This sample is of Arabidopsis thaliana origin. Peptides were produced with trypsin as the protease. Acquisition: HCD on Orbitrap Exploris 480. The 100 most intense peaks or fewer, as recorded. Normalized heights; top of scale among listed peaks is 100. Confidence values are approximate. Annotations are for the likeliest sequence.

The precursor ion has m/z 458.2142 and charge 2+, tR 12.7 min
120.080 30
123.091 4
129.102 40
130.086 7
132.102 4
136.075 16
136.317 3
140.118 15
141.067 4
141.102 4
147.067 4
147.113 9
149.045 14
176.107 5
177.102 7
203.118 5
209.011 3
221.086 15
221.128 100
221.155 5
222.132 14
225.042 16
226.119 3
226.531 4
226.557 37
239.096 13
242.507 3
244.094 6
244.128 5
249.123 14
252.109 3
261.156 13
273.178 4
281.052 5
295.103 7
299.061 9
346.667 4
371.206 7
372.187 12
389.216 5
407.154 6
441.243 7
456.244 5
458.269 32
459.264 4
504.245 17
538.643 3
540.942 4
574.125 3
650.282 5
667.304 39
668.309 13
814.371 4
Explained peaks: 147.113 -> y(1)+ | 261.156 -> y(2)+ | 389.216 -> y(3)+ | 504.245 -> y(4)+ | 667.304 -> y(5)+ | 814.371 -> y(6)+ | 249.123 -> b(2)+ | 129.102 -> y(1)-H2O+ | 130.086 -> y(1)-NH3+ | 244.128 -> y(2)-NH3+ | 371.206 -> y(3)-H2O+ | 372.187 -> y(3)-NH3+ | 650.282 -> y(5)-NH3+ | 221.128 -> a(2)+ | 244.094 -> internal DQ | 407.154 -> internal YDQ | 120.080 -> imm F | 136.075 -> imm Y | 222.132 -> a(2)+ 13C | 668.309 -> y(5)+ 13C
Rank 1: TFYDQNK
Estimated probability: 0.99
Modifications: none; Calculated mass: 914.4134 Da; Mass error: +0.5 ppm; Intensity explained: 58%; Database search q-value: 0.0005